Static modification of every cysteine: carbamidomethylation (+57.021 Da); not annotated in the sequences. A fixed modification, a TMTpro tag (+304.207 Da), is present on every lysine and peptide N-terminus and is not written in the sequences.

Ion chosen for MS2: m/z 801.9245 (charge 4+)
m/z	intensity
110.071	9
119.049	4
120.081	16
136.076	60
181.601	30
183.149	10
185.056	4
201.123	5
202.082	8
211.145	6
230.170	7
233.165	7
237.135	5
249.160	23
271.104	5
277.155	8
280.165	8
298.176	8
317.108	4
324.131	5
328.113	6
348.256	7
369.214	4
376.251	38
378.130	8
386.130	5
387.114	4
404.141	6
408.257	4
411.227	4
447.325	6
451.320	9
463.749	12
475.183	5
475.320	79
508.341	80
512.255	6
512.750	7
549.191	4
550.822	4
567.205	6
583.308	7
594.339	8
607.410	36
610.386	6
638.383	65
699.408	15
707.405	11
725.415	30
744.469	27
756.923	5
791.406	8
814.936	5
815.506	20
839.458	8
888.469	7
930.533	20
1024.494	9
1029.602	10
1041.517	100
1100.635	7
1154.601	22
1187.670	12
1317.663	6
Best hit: AVYSNSDIYLFDDPLSAVDAHVGK
Confidence: confident, 99%
Chemical formula: C133[13C]14H224N30[15N]4O45
Monoisotopic mass: 3203.6636 Da
Error: +1.7 ppm
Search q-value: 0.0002
Measured neutral mass: 3203.669 Da
Residues whose order the peaks leave open: S6-D7, L10-D12, P14-L15
Matched peaks:
immonium H 110.071
immonium F 120.081
immonium Y 136.076
int PL-CO 183.149
int LS 201.123
int SN 202.082
int PL 211.145
int HV 237.135
int IY-CO 249.160
int IY 277.155
int PLS-H2O 280.165
int PLS 298.176
int NSD 317.108
int DAH 324.131
int DDP 328.113
a1 348.256
int PLSA 369.214
b1 376.251
int FDD 378.130
int SNSD 404.141
y5++ 408.257
a2 447.325
y1 451.320
int FDDP 475.183
b2 475.320
y2 508.341
y8++ 550.822
int PLSAVD 583.308
y9++ 594.339
y3 607.410
a3 610.386
b3 638.383
y11++ 699.408
b4-H2O 707.405
b4 725.415
y4 744.469
y12++ 756.923
y5 815.506
b5 839.458
y6 930.533
b7-NH3 1024.494
y7 1029.602
b7 1041.517
y8 1100.635
b8 1154.601
y9 1187.670
b9 1317.663

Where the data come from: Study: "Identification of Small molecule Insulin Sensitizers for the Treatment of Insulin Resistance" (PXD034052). Sample species: Mus musculus. Recorded for this sample: multiplex: pooled TMTpro-16plex channels of mixed experimental conditions. Digestion enzyme: trypsin. Acquisition details: instrument Orbitrap Eclipse, fragmentation HCD.